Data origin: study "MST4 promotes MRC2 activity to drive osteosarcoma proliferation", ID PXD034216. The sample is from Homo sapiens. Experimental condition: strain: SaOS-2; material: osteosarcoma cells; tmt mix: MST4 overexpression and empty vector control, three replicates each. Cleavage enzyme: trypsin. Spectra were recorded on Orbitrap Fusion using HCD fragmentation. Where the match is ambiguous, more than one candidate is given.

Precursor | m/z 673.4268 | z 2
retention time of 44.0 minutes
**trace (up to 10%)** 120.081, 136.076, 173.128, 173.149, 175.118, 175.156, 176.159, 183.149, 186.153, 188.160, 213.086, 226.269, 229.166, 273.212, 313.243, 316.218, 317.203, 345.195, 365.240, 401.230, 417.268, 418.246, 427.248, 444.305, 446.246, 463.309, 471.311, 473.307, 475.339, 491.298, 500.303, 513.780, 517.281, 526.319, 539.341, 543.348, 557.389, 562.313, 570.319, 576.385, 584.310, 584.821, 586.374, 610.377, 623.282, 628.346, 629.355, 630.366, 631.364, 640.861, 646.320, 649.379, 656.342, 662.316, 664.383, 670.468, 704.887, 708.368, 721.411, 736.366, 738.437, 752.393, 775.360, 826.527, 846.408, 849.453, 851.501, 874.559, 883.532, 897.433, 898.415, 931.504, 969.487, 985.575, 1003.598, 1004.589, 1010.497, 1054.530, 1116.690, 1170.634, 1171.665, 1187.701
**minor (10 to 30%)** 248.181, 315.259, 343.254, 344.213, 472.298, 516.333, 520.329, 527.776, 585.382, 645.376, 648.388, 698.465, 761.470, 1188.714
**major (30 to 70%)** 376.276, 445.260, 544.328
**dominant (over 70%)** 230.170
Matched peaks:
  230.170 intact tag
  315.259 a1
  343.254 b1
  376.276 y1
  444.305 a2
  463.309 y2
  472.298 b2
  520.329 y3
  557.389 a3
  585.382 b3
  631.364 y4-NH3
  648.388 y4
  670.468 a4
  698.465 b4
  761.470 y5
  826.527 b5
  874.559 y6
  1003.598 y7
Putative IDs:
  [+229.1629]-IELIQGSK[+229.1629] [99%]
PTMs: a TMT 6/10/11-plex tag on the N-terminus and a TMT 6/10/11-plex tag on K8
Theoretical neutral mass: 1344.8382 Da
Precursor mass error: +0.6 ppm
Explained intensity: 39%
Cleavages seen: 7 of 7
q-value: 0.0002
Protein match: Phosphatidylinositol 4,5-bisphosphate 3-kinase catalytic subunit delta isoform (PIK3CD, O00329)
Location: 325-332
Organism: Homo sapiens